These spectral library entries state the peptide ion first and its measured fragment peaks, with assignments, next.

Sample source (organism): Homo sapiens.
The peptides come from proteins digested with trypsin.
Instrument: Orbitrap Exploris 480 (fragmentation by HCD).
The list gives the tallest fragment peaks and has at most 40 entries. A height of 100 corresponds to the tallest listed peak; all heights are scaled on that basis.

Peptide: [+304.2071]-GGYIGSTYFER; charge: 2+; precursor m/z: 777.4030
[
112.087   10% = imm. R-NH3
120.081   15% = imm. F
136.076   29% = imm. Y
158.092   12% = y1-NH3
173.150   8%
175.119   73% = y1
229.167   8%
230.170   61%
305.215   23% = whole tag
392.246   9%
450.317   29%
451.320   42%
550.388   9%
563.402   15%
578.311   23%
582.321   21% = b3
614.293   9% = y4
662.470   13%
664.432   14%
677.379   26%
695.405   10% = b4
745.408   18%
752.427   8% = b5
757.433   24%
790.464   24%
801.437   19%
859.394   10% = y7
889.532   13%
1003.571   10%
1324.620   12%
1332.685   13%
1333.689   18%
1334.692   25%
1335.695   27%
1379.642   13%
1380.646   16%
1381.648   24%
1396.657   41%
1397.660   61%
1398.666   100%
]
Confidence: 99%

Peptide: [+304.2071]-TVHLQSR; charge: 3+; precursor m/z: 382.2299
[
110.071   100% = imm. H
111.068   3%
112.087   4% = imm. R-NH3
115.086   3%
116.070   5%
118.062   2%
119.065   3%
120.069   8%
158.092   10% = y1-NH3
166.061   5%
175.119   24% = y1
183.112   3%
201.123   5%
230.170   3%
237.134   4% = internal VH
239.113   3%
267.108   4%
270.648   9%
271.149   13%
274.187   17%
305.214   5% = whole tag
320.680   4% = y5++
323.224   12%
364.251   3%
385.219   2%
390.209   6% = y3
403.229   12%
406.261   11% = b1
441.762   5%
442.263   8%
442.764   9%
477.335   3% = a2
503.293   12% = y4
505.330   10% = b2
540.288   4%
541.291   6%
561.302   2%
640.353   6% = y5
727.398   4%
728.401   5%
]
Confidence: 98%

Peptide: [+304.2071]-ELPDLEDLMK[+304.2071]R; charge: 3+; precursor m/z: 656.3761
[
175.119   66% = y1
213.087   22% = internal PD
230.170   53%
305.214   29% = whole tag
388.288   15%
406.262   14% = a1
426.276   51% = y4++
434.257   100% = b1
451.320   14%
519.346   16% = a2
547.341   79% = b2
570.241   18% = internal PDLED
590.394   14% = y2-NH3
604.853   36% = y7++
694.419   20%
695.422   24%
696.427   44%
710.893   24% = y9++
759.421   65% = b4
767.435   15% = y10++
851.545   28% = y4
905.497   22%
905.998   51%
906.499   74%
1051.573   18%
1052.576   24%
1053.580   37%
1116.575   26% = b7
1208.700   23% = y7
1264.659   19%
1265.661   29%
1378.744   16%
1379.746   17%
1420.779   71% = y9
1638.851   16%
1639.855   22%
1652.862   34%
1654.867   42%
1656.877   76%
1658.877   63%
]
Confidence: 99%